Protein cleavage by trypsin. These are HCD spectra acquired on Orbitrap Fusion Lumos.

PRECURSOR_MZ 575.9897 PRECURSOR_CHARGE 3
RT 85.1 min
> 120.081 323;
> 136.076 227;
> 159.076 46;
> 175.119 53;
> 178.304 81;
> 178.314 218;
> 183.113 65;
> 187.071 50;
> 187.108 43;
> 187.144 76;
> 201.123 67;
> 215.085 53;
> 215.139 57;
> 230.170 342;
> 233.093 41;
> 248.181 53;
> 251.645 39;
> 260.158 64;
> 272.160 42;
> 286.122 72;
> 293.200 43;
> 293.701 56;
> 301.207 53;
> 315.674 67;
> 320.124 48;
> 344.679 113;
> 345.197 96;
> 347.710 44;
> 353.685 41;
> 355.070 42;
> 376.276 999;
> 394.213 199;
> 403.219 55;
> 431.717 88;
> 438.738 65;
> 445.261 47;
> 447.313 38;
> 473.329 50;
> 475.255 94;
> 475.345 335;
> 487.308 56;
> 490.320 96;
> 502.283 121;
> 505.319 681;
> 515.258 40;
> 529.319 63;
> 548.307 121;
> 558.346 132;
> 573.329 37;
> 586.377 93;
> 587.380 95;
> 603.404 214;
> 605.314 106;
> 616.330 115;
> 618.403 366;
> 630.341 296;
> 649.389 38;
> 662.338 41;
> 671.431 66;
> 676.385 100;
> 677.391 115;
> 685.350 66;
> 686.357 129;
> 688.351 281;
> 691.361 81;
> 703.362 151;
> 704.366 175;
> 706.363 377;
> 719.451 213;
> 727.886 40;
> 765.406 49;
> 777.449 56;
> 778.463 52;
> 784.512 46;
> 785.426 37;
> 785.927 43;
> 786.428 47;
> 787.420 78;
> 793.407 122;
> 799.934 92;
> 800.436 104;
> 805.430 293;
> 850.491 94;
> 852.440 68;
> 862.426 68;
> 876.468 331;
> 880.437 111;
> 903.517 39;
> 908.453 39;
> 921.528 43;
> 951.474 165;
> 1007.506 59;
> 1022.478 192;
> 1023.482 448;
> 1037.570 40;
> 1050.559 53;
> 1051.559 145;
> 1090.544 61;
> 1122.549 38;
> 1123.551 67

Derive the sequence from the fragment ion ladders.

Converting the precursor at m/z 575.9897 (3+) to neutral mass gives 1724.947 Da.

We read the y series from the C-terminus, starting from water plus a proton (19.018):
y1 376.276: +357.258 = K(+229.16)
y2 505.319: +129.043 = E
y3 618.403: +113.084 = L/I
y4 719.451: +101.048 = T
y5 850.491: +131.040 = M
y6 921.528: +71.037 = A
How far from the last y ion to MH+? 804.43 = residues left unassigned

b ions read from the N-terminal end; the starting point is a proton (1.007):
b1 345.197: +344.190 = D with the terminal +229.16
b3 605.314: +260.117 = possibly L/I + M(+15.99), or P + Y (order not shown)
b4 706.363: +101.049 = T
b5 805.430: +99.067 = V
b6 876.468: +71.038 = A
b7 1007.506: +131.038 = M

Partial sequence: (+229.16)-D<260.117>TVAMTLEK(+229.16). Read L as L or I.

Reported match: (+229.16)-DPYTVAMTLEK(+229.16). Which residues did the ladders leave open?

260.117: PY, 260.116 by calculation
The whole peptide comes to 1724.942 Da, against 1724.947 measured.

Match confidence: high
Peak assignments: 136.076 [Y immonium]; 230.170 [intact tag]; 272.160 [int. TVA]; 345.197 [b1]; 376.276 [y1]; 487.308 [y2-18]; 505.319 [y2]; 605.314 [b3]; 618.403 [y3]; 688.351 [b4-18]; 706.363 [b4]; 719.451 [y4]; 787.420 [b5-18]; 805.430 [b5]; 850.491 [y5]; 876.468 [b6]; 903.517 [y6-18]; 921.528 [y6]; 1007.506 [b7]; 1090.544 [b8-18]
Another precursor seems to contribute: (+229.16)-AWESFGDVQVK(+229.16) [z=3] - 475.345 [y2]; 603.404 [y3]; 616.330 [b3]; 703.362 [b4]; 1022.478 [b7]